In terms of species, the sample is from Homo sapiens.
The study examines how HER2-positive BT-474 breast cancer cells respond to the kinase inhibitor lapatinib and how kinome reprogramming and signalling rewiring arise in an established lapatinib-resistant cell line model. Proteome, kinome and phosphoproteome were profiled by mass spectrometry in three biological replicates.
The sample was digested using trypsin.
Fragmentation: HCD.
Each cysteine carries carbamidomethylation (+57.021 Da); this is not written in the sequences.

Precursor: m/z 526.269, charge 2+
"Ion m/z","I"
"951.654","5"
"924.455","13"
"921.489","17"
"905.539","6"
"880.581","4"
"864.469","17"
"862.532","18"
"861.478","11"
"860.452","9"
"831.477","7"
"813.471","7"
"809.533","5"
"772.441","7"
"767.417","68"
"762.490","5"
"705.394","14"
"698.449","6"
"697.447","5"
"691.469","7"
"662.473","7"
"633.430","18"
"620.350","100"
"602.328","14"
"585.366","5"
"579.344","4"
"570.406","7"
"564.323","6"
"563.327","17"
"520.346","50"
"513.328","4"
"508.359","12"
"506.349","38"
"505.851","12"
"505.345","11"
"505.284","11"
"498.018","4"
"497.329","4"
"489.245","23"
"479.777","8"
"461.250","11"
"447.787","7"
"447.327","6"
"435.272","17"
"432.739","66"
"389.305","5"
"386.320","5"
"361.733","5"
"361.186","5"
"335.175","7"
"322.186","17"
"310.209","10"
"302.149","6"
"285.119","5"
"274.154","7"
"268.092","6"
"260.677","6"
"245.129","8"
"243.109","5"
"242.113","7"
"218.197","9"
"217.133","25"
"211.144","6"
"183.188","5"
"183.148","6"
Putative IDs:
1. (+43.01)-SGPFGQLFR (confidence 50%)
2. (+43.01)-SGPFGQIFR (confidence 50%)
Fragment annotation, taking the likeliest candidate:
ion	m/z
y2 +FR	322.186
y3 +L	435.272
y4 +Q	563.327
y5 +G	620.350
y6 +F	767.417
y7 +P	864.469
y7++	432.739
y8 +G	921.489
y8++	461.250
b3 +(+43.01)-SGP	285.119
internal GPF	302.149